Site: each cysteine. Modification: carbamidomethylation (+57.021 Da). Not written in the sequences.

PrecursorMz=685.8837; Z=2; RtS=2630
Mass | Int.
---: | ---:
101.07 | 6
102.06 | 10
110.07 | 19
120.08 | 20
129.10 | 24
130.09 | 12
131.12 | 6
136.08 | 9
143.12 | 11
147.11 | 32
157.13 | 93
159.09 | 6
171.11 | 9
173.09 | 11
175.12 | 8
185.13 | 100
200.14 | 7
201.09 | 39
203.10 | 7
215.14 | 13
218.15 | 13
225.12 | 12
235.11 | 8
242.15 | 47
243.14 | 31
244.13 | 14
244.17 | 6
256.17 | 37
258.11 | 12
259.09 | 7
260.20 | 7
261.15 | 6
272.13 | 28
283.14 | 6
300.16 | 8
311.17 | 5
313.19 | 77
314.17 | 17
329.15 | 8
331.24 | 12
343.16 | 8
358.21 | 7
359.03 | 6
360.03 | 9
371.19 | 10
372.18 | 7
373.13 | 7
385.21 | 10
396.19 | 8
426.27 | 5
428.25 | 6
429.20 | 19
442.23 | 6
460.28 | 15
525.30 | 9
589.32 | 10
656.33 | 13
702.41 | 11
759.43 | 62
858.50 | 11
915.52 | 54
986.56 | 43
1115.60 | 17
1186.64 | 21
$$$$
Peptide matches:
  ALAEAGVGLEEIAK 99%
Modifications: none | Monoisotopic mass: 1369.7453 Da | Mass error: +5.5 ppm | Matched intensity: 70% | Protein match: Triokinase/FMN cyclase (TKFC, Q3LXA3) | Position in protein: 166-179 | Measured neutral mass: 1369.753 Da | Residues whose order the peaks leave open: A1-L2
What each peak is:
imm E 102.06
y1-H2O 129.10
y1-NH3 130.09
internal GL-CO 143.12
y1 147.11
a2 157.13
internal GL 171.11
internal AE-CO 173.09
b2 185.13
y2-H2O 200.14
internal AE 201.09
internal LE-CO 215.14
y2 218.15
internal LE-H2O 225.12
internal LE 243.14
b3 256.17
internal EAG 258.11
internal EE 259.09
internal AEA 272.13
internal GLE 300.16
internal LAE 314.17
internal AEAG 329.15
y3 331.24
internal LEE 372.18
b4 385.21
internal GLEE 429.20
y4 460.28
y5 589.32
y6 702.41
y7 759.43
y8 858.50
y9 915.52
y10 986.56
y11 1115.60
y12 1186.64

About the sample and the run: Species: Homo sapiens. Sample conditions: clinical group: histologically normal; time: adult; material: liver; extract: basic reversed-phase peptide fractionation; method: basic reversed-phase fractionation, LTQ Orbitrap Velos; fraction: 02. Precursor fragmentation: HCD.